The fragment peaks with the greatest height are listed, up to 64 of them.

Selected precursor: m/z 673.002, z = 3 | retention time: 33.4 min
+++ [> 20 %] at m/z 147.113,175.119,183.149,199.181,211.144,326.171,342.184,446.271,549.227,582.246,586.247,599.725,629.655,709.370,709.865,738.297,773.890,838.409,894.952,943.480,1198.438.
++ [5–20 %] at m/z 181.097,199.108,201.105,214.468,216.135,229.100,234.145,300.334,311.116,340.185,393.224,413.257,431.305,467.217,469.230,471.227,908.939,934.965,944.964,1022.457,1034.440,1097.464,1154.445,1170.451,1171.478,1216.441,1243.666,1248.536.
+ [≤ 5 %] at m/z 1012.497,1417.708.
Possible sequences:
#1 MPIEESSPEKVREEAASK, 0.90
Chemical formula: C84H141N23O32S
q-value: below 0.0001
Species: Mus musculus
Observed mass: 2015.984 Da
Order not fixed by the main ion series: P8-A16
Peaks accounted for: 147.113: y1, 201.105: a2, 216.135: y2-H2O, 229.100: b2, 234.145: y2, 340.185: PIE internal, 342.184: b3, 469.230: PIEE internal, 471.227: b4, 709.370: y13^2, 709.865: y13^2 isotope, 773.890: y14^2, 838.409: y15^2, 894.952: y16^2, 934.965: y17-NH3^2, 943.480: y17^2, 1243.666: y11

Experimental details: Taxon: Mus musculus. The enzyme used for digestion was trypsin. Instrument = Q Exactive HF-X; fragmentation = HCD.